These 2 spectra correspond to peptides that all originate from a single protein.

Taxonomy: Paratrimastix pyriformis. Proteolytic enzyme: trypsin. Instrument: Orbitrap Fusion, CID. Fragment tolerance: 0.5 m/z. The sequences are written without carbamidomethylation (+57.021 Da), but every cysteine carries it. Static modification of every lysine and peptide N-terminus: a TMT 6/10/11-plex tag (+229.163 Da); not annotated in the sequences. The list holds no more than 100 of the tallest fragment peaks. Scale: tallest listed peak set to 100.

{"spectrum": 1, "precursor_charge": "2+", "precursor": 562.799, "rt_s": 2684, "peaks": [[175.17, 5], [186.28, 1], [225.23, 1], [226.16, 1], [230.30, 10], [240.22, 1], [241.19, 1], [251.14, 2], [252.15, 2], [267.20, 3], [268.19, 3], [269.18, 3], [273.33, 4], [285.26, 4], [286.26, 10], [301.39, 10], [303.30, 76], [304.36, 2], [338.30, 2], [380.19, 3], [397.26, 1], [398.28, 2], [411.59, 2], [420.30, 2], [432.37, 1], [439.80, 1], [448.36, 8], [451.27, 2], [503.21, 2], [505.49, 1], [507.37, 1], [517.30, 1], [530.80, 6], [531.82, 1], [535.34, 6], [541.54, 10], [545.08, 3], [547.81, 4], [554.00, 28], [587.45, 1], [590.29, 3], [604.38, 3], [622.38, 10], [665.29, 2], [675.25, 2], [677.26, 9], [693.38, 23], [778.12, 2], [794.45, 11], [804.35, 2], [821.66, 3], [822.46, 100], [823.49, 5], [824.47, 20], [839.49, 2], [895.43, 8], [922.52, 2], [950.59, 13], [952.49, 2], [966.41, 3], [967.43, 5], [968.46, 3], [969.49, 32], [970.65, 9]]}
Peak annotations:
175.17	y1
252.15	y4^2+
273.33	a1
285.26	y2-H2O
286.26	y2-NH3
301.39	b1
303.30	y2
420.30	a2
448.36	b2
535.34	b3
554.00	p-H2O^2+
590.29	y5
604.38	b4-H2O
622.38	b4
677.26	y6
693.38	b5
794.45	a6
822.46	b6
823.49	b6 isotope
824.47	y7
950.59	b7
Plausible peptides:
1) AFSSAEQR (very strong)

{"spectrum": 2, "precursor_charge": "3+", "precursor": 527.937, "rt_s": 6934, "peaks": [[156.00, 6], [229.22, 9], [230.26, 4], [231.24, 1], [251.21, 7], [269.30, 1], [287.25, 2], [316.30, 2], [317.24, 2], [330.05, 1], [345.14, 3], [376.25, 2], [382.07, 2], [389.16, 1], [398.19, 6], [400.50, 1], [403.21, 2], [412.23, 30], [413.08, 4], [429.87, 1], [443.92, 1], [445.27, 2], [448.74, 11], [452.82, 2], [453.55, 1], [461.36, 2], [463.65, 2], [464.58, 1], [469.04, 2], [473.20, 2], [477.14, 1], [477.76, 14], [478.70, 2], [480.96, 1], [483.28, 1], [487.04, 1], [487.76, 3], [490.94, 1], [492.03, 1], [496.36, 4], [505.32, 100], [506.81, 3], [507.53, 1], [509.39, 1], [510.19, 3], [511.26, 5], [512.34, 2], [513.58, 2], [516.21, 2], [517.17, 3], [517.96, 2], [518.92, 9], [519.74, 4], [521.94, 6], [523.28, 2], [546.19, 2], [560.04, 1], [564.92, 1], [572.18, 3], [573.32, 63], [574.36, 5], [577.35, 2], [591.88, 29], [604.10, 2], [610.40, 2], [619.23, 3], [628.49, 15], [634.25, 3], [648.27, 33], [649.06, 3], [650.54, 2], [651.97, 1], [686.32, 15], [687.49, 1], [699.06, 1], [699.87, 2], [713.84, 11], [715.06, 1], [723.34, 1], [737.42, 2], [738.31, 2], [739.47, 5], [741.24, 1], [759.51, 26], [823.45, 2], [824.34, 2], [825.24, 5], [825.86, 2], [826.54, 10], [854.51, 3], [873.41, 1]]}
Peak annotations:
156.00	y1
317.24	a1
345.14	b1
412.23	b5^2+
448.74	y7^2+
477.76	b6^2+
505.32	y8^2+
511.26	y4-H2O
512.34	y4-H2O isotope
573.32	b3
574.36	b3 isotope
591.88	b8^2+
619.23	y10^2+
628.49	y5
648.27	b9^2+
686.32	b4
687.49	b4 isotope
713.84	b10^2+
759.51	y6
Plausible peptides:
1) DLDLHMVEIMH (very strong)

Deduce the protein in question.
T-complex protein 1 subunit zeta 2 (PAPYR_10494, A0ABQ8U8P9).

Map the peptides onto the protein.
DLDLHMVEIMH (173-183), AFSSAEQR (237-244).

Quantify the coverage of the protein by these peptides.
A total of 19 of 520 residues (4%).